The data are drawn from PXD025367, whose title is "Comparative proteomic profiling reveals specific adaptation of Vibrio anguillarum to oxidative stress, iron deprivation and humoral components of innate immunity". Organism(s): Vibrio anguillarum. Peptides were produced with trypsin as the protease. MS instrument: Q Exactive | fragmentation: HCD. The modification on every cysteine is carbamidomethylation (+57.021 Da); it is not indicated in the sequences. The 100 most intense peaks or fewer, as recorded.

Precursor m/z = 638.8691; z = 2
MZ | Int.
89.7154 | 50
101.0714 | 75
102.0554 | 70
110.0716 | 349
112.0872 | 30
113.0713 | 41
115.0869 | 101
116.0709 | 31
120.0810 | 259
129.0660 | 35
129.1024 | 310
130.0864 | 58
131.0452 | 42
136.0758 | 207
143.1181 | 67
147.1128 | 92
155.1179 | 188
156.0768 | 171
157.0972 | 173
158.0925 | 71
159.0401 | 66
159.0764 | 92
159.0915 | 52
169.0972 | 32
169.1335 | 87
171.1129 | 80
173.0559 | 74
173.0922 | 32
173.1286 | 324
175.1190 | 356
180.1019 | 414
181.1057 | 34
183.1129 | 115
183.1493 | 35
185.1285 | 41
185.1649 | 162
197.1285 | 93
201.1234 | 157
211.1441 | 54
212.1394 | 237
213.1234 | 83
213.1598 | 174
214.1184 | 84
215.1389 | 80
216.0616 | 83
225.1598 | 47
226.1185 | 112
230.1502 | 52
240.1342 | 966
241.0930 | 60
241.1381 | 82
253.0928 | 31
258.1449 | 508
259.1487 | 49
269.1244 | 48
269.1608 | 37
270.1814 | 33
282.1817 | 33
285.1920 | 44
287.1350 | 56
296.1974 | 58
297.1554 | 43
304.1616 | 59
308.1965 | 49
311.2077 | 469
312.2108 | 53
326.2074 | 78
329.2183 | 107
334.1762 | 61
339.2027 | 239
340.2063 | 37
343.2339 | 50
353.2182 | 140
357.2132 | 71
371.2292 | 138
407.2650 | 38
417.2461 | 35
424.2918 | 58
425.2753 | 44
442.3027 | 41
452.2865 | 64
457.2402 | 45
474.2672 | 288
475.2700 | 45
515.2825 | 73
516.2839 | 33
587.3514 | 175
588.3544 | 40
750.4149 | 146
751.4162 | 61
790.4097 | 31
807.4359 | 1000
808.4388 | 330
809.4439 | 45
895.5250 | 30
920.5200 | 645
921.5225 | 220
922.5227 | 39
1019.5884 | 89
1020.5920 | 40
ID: VGTVLGYLGLER
How sure: near certain, 99%
Lower-ranked matches: -
Mods: none | Elemental formula: C58H97N15O17 | Theoretical neutral mass: 1275.7187 Da | Cleavages seen: 10 of 11 | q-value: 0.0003 | Protein match: Large ribosomal subunit assembly factor BipA (typA, A0A191W0T4) | Species: Vibrio anguillarum | Observed mass: 1275.724 Da
Fragment annotation:
ion	m/z
y_7+	807.44
b_3-H2O+	240.13
y_8+	920.52
b_3+	258.14
y_1+	175.12
y_7+ 13C	808.44
internal TV-CO	173.13
a_2+	129.10
y_4+	474.27
b_4-H2O+	339.20
y_8+ 13C	921.52
Imm-Y	136.08
y_5+	587.35
internal VL	213.16
b_2+	157.10
internal VL-CO	185.16
internal TV	201.12
y_6+	750.41
internal GTVL	371.23
internal TV-H2O	183.11
a_4+	329.22
internal GT	159.08
y_9+	1019.59
b_3-H2O+ 13C	241.14
internal LG	171.11
y_1-NH3+	158.09
b_4+	357.21
Imm-E	102.06
internal LG-CO	143.12
b_5-H2O+	452.29
y_6+ 13C	751.42
internal LGY	334.18
y_2+	304.16
y_2-NH3+	287.14
a_3+	230.15
b_3+ 13C	259.15
y_7+ 13C2	809.44
y_4-NH3+	457.24
y_4+ 13C	475.27
y_9+ 13C	1020.59
y_5+ 13C	588.35
y_8+ 13C2	922.52
b_4-H2O+ 13C	340.21
y_3+	417.25
internal VLG	270.18
y_7-NH3+	790.41
Imm-R-NH3	112.09